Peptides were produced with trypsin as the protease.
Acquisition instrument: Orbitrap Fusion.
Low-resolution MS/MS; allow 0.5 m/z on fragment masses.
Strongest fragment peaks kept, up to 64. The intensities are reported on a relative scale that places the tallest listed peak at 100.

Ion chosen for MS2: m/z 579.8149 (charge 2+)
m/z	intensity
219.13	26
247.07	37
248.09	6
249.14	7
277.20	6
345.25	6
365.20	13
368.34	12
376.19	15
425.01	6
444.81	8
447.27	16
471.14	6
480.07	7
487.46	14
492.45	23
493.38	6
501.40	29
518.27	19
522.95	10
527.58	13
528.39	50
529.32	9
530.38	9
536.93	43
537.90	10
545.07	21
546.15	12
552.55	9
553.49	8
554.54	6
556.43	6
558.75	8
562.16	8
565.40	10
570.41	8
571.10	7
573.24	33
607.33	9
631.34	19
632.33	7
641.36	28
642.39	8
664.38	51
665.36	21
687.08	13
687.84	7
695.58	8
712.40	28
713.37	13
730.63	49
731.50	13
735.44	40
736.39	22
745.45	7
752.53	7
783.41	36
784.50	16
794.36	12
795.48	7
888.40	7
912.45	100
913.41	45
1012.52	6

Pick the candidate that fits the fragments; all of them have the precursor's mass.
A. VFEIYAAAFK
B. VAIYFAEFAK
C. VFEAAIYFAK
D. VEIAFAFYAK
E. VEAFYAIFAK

VFEAAIYFAK, choice C. Count of matched b and y ions: 8 for A, 8 for B, 14 for C, 4 for D and 6 for E.

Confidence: 0.99
Annotation:
219.13,a2
247.07,b2
365.20,y3
376.19,b3
447.27,b4
518.27,b5
528.39,y4
529.32,y4 isotope
631.34,b6
632.33,b6 isotope
641.36,y5
642.39,y5 isotope
712.40,y6
713.37,y6 isotope
783.41,y7
784.50,y7 isotope
794.36,b7
795.48,b7 isotope
912.45,y8
913.41,y8 isotope
1012.52,b9